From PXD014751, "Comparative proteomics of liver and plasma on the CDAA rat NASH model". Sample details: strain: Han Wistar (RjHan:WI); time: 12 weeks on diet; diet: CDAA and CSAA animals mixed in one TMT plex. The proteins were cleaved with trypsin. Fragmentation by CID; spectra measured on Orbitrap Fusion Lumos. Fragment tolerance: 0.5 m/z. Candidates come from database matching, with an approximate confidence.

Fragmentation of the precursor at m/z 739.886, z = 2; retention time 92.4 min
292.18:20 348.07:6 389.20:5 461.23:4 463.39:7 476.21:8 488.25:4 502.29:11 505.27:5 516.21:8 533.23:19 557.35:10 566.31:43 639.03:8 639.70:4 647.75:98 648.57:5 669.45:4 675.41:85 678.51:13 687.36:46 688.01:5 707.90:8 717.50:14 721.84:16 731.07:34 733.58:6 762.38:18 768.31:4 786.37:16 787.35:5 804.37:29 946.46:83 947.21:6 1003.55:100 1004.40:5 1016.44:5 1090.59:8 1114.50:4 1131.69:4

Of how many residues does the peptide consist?
Residues: 12.

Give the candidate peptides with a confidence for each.
AIYQGPSSPDK(+229.16)S
Probability correct: 99%

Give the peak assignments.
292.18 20 unknown
348.07 6 b3
389.20 5 unknown
461.23 4 unknown
463.39 7 y2
476.21 8 b4
488.25 4 unknown
502.29 11 y8^2+
505.27 5 a5
516.21 8 b5-NH3
533.23 19 b5
557.35 10 y9-H2O^2+
566.31 43 y9^2+
639.03 8 unknown
639.70 4 unknown
647.75 98 y10^2+
648.57 5 unknown
669.45 4 unknown
675.41 85 y4
678.51 13 b11-H2O^2+
687.36 46 b11^2+
688.01 5 unknown
707.90 8 unknown
717.50 14 b7
721.84 16 unknown
731.07 34 p-H2O^2+
733.58 6 unknown
762.38 18 y5
768.31 4 unknown
786.37 16 b8-H2O
787.35 5 unknown
804.37 29 b8
946.46 83 y7
947.21 6 unknown
1003.55 100 y8
1004.40 5 y8 M+1
1016.44 5 b10
1090.59 8 unknown
1114.50 4 y9-NH3
1131.69 4 y9